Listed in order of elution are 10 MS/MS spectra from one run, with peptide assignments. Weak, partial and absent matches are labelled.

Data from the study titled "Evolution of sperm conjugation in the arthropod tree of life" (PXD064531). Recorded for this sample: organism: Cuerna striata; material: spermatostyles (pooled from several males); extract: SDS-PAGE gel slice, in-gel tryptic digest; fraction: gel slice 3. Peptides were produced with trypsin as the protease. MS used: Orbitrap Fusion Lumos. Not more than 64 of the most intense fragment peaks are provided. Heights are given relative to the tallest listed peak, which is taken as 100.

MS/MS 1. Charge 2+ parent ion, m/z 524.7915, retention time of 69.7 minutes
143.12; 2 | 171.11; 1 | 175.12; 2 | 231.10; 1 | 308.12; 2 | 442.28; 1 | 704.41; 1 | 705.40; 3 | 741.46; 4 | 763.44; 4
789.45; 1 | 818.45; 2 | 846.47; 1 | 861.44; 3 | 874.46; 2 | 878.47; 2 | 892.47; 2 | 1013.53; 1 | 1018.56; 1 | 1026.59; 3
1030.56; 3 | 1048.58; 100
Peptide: AVDSLVPIGR with a sodium ion in place of a proton (+21.982 Da) (unlocalised), tentative
Explained peaks: 1048.58 is p, 741.46 is y7, 861.44 is y8-NH3, 175.12 is y1, 878.47 is y8, 308.12 is b3, 143.12 is a2, 874.46 is b9, 846.47 is a9, 171.11 is b2, 442.28 is y4

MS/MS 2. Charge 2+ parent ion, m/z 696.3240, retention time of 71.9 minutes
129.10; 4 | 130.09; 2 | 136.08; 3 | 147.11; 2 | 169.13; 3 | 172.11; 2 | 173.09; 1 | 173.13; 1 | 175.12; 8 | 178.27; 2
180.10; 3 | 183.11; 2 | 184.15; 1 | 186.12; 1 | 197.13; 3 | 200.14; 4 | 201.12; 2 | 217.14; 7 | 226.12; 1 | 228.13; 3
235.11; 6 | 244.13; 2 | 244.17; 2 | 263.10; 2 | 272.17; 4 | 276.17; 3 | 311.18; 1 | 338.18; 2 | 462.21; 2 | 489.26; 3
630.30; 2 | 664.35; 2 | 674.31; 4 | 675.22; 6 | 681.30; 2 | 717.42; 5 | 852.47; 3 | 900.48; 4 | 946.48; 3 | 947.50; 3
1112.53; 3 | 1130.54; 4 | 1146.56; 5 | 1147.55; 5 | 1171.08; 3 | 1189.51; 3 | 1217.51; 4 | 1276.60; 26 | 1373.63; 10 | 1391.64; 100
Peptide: unidentified

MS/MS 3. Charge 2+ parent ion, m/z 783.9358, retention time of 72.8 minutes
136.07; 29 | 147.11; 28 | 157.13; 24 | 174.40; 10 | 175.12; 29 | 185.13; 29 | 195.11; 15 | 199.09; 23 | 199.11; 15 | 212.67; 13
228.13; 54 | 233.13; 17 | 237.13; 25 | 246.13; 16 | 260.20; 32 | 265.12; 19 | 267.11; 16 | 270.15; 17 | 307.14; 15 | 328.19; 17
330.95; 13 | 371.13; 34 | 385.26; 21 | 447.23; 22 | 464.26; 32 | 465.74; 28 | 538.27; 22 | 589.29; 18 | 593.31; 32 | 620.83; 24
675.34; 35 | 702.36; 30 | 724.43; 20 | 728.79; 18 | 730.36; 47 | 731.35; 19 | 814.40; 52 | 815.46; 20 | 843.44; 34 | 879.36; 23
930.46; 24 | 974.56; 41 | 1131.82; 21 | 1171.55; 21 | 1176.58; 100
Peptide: LNVHEHISYTLLK, confident
Explained peaks: 1176.58 is b10-H2O, 228.13 is b2, 730.36 is b6, 974.56 is y8, 843.44 is b7, 260.20 is y2, 593.31 is b5, 464.26 is b4, 702.36 is b12-NH3^2, 136.07 is Y immonium, 147.11 is y1, 465.74 is b8^2, 237.13 is internal-YT-CO, 930.46 is b8, 620.83 is y10^2, 447.23 is b4-NH3, 538.27 is b9-H2O^2, 724.43 is y6, 265.12 is internal-YT, 589.29 is b10-NH3^2, 267.11 is internal-HE

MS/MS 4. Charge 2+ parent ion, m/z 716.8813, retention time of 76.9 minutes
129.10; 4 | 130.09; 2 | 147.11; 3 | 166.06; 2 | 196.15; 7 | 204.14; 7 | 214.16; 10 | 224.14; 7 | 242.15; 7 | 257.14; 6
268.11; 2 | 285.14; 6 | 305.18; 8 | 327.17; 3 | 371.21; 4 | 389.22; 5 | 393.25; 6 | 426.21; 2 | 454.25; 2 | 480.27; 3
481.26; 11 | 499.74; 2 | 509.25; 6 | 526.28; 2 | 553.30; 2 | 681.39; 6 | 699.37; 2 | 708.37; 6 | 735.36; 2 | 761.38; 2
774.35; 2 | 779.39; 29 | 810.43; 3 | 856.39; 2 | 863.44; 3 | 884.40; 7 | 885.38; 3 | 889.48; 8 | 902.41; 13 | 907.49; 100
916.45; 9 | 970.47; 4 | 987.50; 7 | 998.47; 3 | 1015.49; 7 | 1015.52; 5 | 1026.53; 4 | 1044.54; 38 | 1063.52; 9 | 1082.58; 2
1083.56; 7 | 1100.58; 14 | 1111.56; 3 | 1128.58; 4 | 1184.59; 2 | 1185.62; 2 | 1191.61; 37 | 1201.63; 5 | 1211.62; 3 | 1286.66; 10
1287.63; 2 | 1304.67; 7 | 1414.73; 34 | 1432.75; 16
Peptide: QLFHPEQLITGK, carrying a sodium ion in place of a proton (+21.982 Da) at an undetermined site, fairly confident
Explained peaks: 907.49 is y8, 1044.54 is y9, 1191.61 is y10, 1100.58 is a9, 902.41 is b7, 214.16 is a2, 1286.66 is b11, 889.48 is y8-H2O, 305.18 is y3, 987.50 is a8, 242.15 is b2, 204.14 is y2, 224.14 is b2-H2O, 884.40 is b7-H2O, 1015.49 is b8, 708.37 is p-NH3^2, 257.14 is internal-FH-CO, 285.14 is internal-FH, 509.25 is b4-NH3, 389.22 is b3, 371.21 is b3-H2O, 129.10 is y1-H2O, 1128.58 is b9, 1026.53 is y9-H2O, 147.11 is y1, 885.38 is b7-NH3, 810.43 is y7, 1111.56 is b9-NH3, 1211.62 is b10-H2O, 998.47 is b8-NH3, 774.35 is b6, 130.09 is y1-NH3, 454.25 is y8^2, 499.74 is b8-NH3^2, 526.28 is b4

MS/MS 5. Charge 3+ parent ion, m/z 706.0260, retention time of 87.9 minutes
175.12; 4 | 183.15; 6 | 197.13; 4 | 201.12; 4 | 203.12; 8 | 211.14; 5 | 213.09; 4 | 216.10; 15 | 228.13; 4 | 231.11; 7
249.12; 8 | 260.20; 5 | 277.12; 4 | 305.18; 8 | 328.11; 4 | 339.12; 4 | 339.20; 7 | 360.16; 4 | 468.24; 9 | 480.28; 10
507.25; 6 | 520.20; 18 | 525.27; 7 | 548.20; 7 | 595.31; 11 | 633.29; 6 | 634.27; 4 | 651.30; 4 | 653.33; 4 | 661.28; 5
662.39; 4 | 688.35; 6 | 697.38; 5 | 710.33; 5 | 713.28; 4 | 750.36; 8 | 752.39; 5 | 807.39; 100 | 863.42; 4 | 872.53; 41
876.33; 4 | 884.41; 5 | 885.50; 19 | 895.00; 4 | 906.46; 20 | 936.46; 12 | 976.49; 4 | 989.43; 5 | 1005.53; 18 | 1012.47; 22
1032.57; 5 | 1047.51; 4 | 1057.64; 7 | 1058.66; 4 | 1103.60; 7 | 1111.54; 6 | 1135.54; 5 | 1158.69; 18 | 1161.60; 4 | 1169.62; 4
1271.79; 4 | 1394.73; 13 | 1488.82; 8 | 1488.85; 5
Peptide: MVEPIQGEAGVVVPDDGYLK, confident
Explained peaks: 807.39 is y7, 1012.47 is b10, 906.46 is y8, 1005.53 is y9, 595.31 is y5, 480.28 is y4, 468.24 is internal-EPIQ, 203.12 is a2, 339.20 is internal-PIQ, 548.20 is internal-PDDGY, 231.11 is b2, 525.27 is internal-PIQGE, 1111.54 is b11, 260.20 is y2, 661.28 is internal-PDDGYL, 710.33 is y6, 884.41 is b8, 328.11 is internal-PDD, 360.16 is b3, 228.13 is internal-AGV, 1161.60 is y11

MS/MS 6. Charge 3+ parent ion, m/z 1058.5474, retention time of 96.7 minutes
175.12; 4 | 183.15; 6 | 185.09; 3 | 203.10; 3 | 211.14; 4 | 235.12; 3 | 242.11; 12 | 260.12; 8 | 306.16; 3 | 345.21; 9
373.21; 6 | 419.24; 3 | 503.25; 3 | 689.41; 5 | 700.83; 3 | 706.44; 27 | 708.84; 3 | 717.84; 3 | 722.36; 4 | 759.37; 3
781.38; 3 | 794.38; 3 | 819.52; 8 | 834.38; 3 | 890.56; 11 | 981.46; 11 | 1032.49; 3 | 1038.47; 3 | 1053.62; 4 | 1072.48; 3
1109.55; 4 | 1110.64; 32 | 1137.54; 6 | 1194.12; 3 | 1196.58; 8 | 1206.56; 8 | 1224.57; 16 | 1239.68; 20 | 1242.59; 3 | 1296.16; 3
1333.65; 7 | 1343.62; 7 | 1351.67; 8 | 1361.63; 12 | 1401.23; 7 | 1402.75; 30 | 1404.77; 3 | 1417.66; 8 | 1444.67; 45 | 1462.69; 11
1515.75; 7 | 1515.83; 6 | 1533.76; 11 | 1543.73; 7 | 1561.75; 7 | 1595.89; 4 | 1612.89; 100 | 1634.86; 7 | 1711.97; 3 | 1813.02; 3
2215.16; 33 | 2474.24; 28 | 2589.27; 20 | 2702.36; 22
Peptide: TTGIVLDSGDGVSHTVPIYEGYALPHAILR, carrying a sodium ion in place of a proton (+21.982 Da) at an undetermined site, fairly confident
Explained peaks: 1612.89 is y14, 1444.67 is b15-H2O, 1110.64 is y10, 1402.75 is y12, 2474.24 is y23, 706.44 is y6, 2702.36 is y25, 2589.27 is y24, 1239.68 is y11, 1224.57 is b13, 242.11 is b3-H2O, 1361.63 is b14, 890.56 is y8, 1462.69 is b15, 981.46 is b10, 1533.76 is a16, 345.21 is a4, 819.52 is y7, 1206.56 is b13-H2O, 1351.67 is b26^2, 260.12 is b3, 1196.58 is a13, 1543.73 is b16-H2O, 1561.75 is b16, 1343.62 is b14-H2O, 1401.23 is y26^2, 1137.54 is b12, 373.21 is b4, 1515.83 is y13, 183.15 is internal-PI-CO, 689.41 is y6-NH3, 1053.62 is y9, 175.12 is y1, 1109.55 is a12, 211.14 is internal-PI, 1032.49 is b20^2, 235.12 is internal-PH, 185.09 is b2-H2O, 306.16 is internal-PHA, 203.10 is b2, 1038.47 is b11, 781.38 is b16^2, 419.24 is internal-ALPH, 503.25 is internal-PIYE, 1194.12 is y22^2, 1711.97 is y15

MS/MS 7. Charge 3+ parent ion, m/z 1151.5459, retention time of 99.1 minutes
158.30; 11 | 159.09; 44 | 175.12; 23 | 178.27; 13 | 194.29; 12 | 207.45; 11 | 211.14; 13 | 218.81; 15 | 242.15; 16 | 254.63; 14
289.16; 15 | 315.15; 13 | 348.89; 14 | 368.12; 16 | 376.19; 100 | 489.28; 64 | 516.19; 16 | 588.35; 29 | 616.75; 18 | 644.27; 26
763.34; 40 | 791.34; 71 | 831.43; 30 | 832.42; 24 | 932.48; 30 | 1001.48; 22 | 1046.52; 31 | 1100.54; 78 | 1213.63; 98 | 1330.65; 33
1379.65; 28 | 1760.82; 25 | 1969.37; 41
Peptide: LYN(deam)DHFPLVIWQTGSGTQSNM(ox)NTNEVISNR, leaning
Explained peaks: 376.19 is y3, 1213.63 is b10, 1100.54 is b9, 791.34 is b6, 489.28 is y4, 159.09 is W immonium, 763.34 is a6, 1046.52 is y9, 831.43 is y7, 932.48 is y8, 588.35 is y5, 644.27 is b5, 1760.82 is y17-CH4SO, 175.12 is y1, 1001.48 is b8, 368.12 is internal-N(deam)DH, 289.16 is y2, 211.14 is internal-PL, 315.15 is internal-WQ

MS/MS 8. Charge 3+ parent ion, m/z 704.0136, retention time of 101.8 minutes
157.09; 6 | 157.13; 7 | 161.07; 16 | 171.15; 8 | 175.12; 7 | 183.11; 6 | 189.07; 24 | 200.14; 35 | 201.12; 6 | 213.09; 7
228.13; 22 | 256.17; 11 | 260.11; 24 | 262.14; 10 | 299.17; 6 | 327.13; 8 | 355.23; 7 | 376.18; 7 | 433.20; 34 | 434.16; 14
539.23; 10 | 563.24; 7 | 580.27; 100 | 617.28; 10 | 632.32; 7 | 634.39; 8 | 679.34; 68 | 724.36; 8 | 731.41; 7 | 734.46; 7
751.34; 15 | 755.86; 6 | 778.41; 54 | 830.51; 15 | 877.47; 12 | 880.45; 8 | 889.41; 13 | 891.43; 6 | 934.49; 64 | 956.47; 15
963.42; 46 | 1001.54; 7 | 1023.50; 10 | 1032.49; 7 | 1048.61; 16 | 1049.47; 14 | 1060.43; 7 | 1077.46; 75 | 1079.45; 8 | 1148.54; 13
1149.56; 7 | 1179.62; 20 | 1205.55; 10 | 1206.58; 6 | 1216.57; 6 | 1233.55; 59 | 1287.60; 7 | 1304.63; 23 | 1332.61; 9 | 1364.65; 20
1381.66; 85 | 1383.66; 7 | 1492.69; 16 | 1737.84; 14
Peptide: GMALNLEPDNVGVVVFGNDK with a sodium ion in place of a proton (+21.982 Da) (unlocalised), fairly confident
Explained peaks: 580.27 is y5, 1077.46 is b10, 679.34 is y6, 934.49 is y9, 1233.55 is b12, 778.41 is y7, 963.42 is b9, 200.14 is internal-LN-CO, 433.20 is y4, 189.07 is b2, 260.11 is b3, 228.13 is internal-LN, 161.07 is a2, 1492.69 is y14-H2O, 751.34 is b7, 434.16 is internal-FGND, 1737.84 is y16, 1049.47 is a10, 877.47 is y8, 256.17 is internal-VGV, 262.14 is y2, 327.13 is internal-PDN, 376.18 is y3, 563.24 is y5-NH3, 213.09 is internal-PD, 1060.43 is b10-NH3, 355.23 is internal-VGVV, 299.17 is internal-ALN, 755.86 is y14^2

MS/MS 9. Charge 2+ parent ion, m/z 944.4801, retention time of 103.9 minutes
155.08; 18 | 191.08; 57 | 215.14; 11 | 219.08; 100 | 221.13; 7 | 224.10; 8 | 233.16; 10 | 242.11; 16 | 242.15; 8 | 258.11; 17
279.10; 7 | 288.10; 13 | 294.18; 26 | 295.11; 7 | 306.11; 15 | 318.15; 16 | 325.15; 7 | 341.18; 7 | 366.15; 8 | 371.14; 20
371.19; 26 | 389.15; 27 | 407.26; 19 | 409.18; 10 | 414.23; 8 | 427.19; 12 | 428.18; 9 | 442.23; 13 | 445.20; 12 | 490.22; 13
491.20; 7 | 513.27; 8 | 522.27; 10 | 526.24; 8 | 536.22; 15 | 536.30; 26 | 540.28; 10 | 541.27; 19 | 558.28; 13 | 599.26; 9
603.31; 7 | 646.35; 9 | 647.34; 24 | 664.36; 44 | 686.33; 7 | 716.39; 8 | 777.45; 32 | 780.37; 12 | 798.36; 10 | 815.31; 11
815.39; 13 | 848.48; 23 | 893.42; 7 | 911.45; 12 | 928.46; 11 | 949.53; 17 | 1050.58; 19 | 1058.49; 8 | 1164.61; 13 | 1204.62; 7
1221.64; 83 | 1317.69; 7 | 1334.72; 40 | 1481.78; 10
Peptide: none found

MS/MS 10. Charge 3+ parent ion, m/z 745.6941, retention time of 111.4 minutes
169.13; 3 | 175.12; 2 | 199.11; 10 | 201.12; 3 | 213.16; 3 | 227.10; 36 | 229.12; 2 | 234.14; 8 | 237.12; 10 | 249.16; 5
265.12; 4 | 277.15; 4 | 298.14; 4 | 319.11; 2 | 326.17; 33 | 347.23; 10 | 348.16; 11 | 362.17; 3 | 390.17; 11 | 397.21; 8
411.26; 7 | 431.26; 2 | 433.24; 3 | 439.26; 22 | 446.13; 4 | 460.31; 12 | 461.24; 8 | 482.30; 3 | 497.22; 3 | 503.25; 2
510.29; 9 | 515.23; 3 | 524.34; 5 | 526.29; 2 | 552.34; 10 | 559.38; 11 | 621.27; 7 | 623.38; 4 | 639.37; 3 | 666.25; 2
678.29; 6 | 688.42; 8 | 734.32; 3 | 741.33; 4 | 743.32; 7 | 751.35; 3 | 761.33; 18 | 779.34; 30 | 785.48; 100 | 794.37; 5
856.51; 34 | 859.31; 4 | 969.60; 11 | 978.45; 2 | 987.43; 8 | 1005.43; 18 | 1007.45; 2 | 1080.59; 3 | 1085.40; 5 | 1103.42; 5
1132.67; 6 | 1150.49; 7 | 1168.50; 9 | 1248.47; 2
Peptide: TYT(ph)LC(cam)GTPEYLAPEVILSK, fairly confident; or T(ph)YTLC(cam)GTPEYLAPEVILSK, doubtful
The site of the modification is ambiguous.
Explained peaks (first sequence): 785.48 is y7, 227.10 is internal-PE, 856.51 is y8, 326.17 is internal-PEV, 779.34 is b7-H3PO4, 439.26 is internal-PEVI, 1005.43 is b9-H3PO4, 460.31 is y4, 390.17 is internal-PEY, 348.16 is b3-H3PO4, 559.38 is y5, 969.60 is y9, 347.23 is y3, 237.12 is a2, 199.11 is internal-TP, 552.34 is internal-PEVIL, 1168.50 is b10-H3PO4, 397.21 is internal-APEV, 234.14 is y2, 688.42 is y6, 461.24 is b4-H3PO4, 621.27 is b5-H3PO4, 1132.67 is y10, 678.29 is b6-H3PO4, 1103.42 is b9, 249.16 is internal-YL-CO, 1085.40 is b9-H2O, 859.31 is b7-H2O, 446.13 is b3, 298.14 is internal-APE, 265.12 is b2, 277.15 is internal-YL, 213.16 is internal-VI, 639.37 is internal-PEVILS, 201.12 is internal-LS, 319.11 is internal-C(cam)GT, 1248.47 is b10-H2O, 503.25 is internal-PEYL, 229.12 is internal-EV